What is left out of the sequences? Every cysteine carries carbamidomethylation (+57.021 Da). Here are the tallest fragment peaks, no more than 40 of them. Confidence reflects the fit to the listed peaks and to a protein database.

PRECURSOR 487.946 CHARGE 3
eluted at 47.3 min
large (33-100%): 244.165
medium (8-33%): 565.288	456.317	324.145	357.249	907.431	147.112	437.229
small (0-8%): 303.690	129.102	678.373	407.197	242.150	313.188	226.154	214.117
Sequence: WHLQLDNVVIPK - 99%
Modified residues: none; Chemical formula: C69H108N18O17; Backbone bonds with an ion: 8 of 11; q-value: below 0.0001; Protein: Oxidoreductase (RAM_34775, A0A9R0P331); Residues: 221-232; Species: Amycolatopsis mediterranei
Assigned peaks:
129.102  y1-H2O
147.112  y1
214.117  int(NV)
226.154  y2-H2O
242.150  int(LQ)
244.165  y2
313.188  int(NVV)
324.145  b2
357.249  y3
437.229  b3
456.317  y4
565.288  b4
678.373  b5

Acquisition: Sample organism: Amycolatopsis mediterranei S699. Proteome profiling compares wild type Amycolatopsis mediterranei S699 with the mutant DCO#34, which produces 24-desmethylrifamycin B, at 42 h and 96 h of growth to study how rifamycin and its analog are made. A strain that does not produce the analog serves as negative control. Proteins were cut into peptides with trypsin. Spectrometer: Q Exactive.